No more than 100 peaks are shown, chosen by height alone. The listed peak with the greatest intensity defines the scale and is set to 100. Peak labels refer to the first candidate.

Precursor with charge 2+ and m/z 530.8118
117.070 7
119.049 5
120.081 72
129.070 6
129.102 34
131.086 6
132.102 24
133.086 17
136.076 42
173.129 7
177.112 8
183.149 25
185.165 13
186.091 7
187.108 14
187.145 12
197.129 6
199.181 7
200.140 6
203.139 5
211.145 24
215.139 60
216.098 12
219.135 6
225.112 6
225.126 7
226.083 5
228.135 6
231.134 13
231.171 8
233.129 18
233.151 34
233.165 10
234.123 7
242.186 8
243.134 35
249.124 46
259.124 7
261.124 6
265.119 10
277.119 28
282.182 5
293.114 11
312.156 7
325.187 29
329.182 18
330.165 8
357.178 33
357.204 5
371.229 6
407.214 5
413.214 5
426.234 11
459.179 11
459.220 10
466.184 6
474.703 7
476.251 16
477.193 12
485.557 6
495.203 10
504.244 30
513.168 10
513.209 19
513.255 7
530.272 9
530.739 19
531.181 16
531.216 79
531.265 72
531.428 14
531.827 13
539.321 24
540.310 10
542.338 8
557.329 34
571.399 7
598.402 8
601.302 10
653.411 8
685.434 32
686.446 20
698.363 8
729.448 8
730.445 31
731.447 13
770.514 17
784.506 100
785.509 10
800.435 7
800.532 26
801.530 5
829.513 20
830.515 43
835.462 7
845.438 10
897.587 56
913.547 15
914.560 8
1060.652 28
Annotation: 132.10 [y1], 231.17 [y2], 571.40 [y5], 685.43 [y6], 784.51 [y7], 913.55 [y8], 277.12 [b2], 407.21 [b7-NH3^2], 249.12 [a2], 120.08 [imm. F], 785.51 [y7 13C]
Interpretation: FEVNLRAVI
Reliability: 85%
Could also be: FEVGIRVQI (prob. 10%)
Chemical formula: C49H81N13O13
Theoretical neutral mass: 1059.6077 Da
Mass error: +1.3 ppm
Bond coverage: 6 of 8
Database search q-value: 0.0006
Source protein: L-xylulose reductase (DCXR, Q7Z4W1)
Likely co-fragmented peptide: LENFPLNTI (2+), giving 233.15 [y2], 243.13 [b2], 357.18 [b3], 504.24 [b4], 557.33 [y5], 601.30 [b5]

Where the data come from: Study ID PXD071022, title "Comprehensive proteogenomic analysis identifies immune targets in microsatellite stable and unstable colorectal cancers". Derived from Homo sapiens. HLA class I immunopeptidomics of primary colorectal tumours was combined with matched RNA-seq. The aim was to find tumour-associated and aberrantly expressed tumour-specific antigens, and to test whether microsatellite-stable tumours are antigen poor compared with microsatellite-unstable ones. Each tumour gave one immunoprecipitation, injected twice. The sample: material: primary tumor tissue (large intestine); clinical group: mucinous adenocarcinoma; extract: HLA class I peptides (W6/32 immunoprecipitation). No digest: the peptides were measured without adding a protease. The peptides were measured on Orbitrap Ascend.